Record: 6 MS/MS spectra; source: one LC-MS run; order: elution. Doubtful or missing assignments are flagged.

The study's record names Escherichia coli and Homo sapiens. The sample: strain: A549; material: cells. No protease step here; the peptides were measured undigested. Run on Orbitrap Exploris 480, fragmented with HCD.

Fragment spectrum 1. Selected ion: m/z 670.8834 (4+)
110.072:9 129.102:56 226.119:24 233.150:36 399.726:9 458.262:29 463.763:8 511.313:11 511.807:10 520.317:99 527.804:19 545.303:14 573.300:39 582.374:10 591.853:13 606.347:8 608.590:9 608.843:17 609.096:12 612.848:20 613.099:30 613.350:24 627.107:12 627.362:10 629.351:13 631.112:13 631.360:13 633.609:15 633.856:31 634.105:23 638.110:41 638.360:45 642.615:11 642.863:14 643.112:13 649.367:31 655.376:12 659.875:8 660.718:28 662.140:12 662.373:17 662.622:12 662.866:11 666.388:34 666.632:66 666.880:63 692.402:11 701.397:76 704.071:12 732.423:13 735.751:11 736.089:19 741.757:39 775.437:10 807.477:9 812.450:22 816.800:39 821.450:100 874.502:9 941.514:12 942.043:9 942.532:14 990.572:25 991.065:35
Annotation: internal PQ at 226.119, y2 at 233.150, b7++ at 399.726, y4 at 458.262, b9++ at 463.763, y9-H2O++ at 511.313, y9-NH3++ at 511.807, y9++ at 520.317, b10++ at 527.804, a5 at 545.303, b5 at 573.300, b11++ at 591.853, b12++ at 649.367, y18+++ at 660.718, prec-H2O++++ at 666.388, prec-NH3++++ at 666.632, prec-NH3++++ iso1 at 666.880, y12++ at 692.402, b6 at 701.397, b19+++ at 704.071, b20+++ at 741.757, b15-H2O++ at 812.450, b22+++ at 816.800, b15++ at 821.450, y17++ at 942.043, y18++ at 990.572, y18++ iso1 at 991.065
Sequences that fit:
* RDTTVKPGAKKDTKDSRPKLPQTL (confidence 0.90)
Formula: C115H202N36O37 | Explained intensity: 59% | Bond coverage: 11 of 23 | Taxon: Homo sapiens

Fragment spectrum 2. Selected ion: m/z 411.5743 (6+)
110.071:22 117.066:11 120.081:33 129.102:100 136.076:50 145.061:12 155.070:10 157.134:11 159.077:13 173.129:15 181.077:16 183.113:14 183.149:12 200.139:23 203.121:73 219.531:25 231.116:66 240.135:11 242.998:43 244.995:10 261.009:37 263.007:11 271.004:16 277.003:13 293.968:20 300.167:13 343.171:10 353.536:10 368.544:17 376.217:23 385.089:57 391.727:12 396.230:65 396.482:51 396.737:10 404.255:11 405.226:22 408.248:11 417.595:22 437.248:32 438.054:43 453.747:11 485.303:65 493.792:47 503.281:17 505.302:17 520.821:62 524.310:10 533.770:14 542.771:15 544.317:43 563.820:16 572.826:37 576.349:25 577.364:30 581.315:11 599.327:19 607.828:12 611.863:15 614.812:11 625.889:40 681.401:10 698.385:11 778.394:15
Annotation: b3 at 343.171, y11+++ at 417.595, y8++ at 485.303, y9++ at 520.821, y10++ at 577.364, b11++ at 607.828, y11++ at 625.889, y12-NH3++ at 681.401
Sequences that fit:
* RGEKDTAKSLQPLAPRNKTRVV (confidence 0.60)

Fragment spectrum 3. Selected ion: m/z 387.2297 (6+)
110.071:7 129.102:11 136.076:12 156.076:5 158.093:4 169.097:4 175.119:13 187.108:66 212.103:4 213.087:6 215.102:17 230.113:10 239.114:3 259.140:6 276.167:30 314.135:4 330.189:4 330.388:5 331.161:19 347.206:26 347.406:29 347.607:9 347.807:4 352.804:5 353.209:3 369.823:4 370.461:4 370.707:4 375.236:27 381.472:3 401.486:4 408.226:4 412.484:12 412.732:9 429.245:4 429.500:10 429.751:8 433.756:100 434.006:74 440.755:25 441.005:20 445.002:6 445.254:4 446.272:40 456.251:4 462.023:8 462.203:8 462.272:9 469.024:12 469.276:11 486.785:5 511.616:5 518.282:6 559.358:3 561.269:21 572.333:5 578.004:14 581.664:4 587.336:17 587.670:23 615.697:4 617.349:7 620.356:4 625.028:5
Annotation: immonium H at 110.071, immonium Y at 136.076, b3++ at 158.093, y1 at 175.119, y2-NH3 at 259.140, y2 at 276.167, y3 at 375.236, y4-NH3 at 429.245, y4 at 446.272, y5 at 559.358, b15+++ at 587.336, b15+++ iso1 at 587.670, b16+++ at 625.028
Sequences that fit:
* RSAHQVARYRPRAPIIAVTR (confidence 0.90)
Formula: C101H172N38O25 | Explained intensity: 23% | Bond coverage: 6 of 19 | Taxon: Homo sapiens

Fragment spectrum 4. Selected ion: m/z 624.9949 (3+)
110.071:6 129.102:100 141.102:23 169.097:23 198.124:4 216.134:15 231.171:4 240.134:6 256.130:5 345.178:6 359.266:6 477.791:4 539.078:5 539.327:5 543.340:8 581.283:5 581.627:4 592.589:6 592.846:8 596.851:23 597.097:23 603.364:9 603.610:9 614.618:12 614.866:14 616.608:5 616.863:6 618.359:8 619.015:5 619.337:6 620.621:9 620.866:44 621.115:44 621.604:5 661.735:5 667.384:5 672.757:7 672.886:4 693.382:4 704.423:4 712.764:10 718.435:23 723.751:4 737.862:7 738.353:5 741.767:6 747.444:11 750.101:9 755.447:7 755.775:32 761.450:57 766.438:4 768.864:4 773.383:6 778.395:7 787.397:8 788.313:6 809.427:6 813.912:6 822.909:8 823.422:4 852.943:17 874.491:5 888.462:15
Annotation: a2 at 141.102, b2 at 169.097, y2 at 231.171, b3 at 256.130, y3 at 359.266, y9++ at 543.340, b8 at 788.313, y14++ at 809.427, y15++ at 852.943, y16++ at 888.462
Sequences that fit:
* PASTNSDDVRDEKVKVL (confidence 0.90)
Formula: C78H133N23O30 | Explained intensity: 15% | Bond coverage: 6 of 16 | Taxon: Homo sapiens

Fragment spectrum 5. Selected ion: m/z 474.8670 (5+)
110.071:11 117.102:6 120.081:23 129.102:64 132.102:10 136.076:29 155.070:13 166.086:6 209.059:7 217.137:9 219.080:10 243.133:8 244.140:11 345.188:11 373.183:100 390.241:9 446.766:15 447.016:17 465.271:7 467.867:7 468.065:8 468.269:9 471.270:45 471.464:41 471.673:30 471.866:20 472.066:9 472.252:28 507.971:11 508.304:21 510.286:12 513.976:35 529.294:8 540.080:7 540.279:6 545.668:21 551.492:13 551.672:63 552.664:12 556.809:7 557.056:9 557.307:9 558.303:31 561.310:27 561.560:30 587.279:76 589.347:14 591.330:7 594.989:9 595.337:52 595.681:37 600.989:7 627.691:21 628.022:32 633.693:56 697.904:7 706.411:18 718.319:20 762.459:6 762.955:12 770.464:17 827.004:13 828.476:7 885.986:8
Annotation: immonium F at 120.081, y1-H2O at 129.102, immonium Y at 136.076, b2 at 244.140, a3 at 345.188, b3 at 373.183, prec-NH3^5 at 471.464, b4 at 472.252, y12+++ at 513.976, y13+++ at 551.672, b5 at 587.279, y15+++ at 633.693, y11-NH3++ at 697.904, y11++ at 706.411, b6 at 718.319, y6-NH3 at 762.459, y12++ at 770.464, y13++ at 827.004
Sequences that fit:
* RSEVDMLKIRSEFKRKYGK (confidence 0.90)
Formula: C104H176N32O29S | Explained intensity: 47% | Bond coverage: 7 of 18

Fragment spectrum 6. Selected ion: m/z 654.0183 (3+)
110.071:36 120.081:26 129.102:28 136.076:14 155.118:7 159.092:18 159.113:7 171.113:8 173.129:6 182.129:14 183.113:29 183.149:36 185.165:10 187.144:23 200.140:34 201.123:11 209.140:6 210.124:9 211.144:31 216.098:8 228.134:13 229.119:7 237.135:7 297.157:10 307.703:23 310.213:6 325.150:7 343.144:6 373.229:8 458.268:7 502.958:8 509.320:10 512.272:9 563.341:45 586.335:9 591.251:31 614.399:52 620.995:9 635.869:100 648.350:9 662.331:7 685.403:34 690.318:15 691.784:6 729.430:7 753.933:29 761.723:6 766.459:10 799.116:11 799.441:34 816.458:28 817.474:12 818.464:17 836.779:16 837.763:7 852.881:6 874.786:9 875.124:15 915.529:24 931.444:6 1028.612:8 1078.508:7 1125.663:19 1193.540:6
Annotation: immonium H at 110.071, a3 at 297.157, internal VPL at 310.213, b3 at 325.150, y6++ at 373.229, b5 at 591.251, y11++ at 635.869, prec-NH3+++ at 648.350, a6 at 662.331, y12++ at 685.403, b6 at 690.318, y13++ at 753.933
Sequences that fit:
* [Gln->pyro-Glu]-QNVEHVPLSLDRAMRLV (confidence 0.90)
Formula: C85H142N26O25S | Explained intensity: 27% | Bond coverage: 5 of 16 | Taxon: Homo sapiens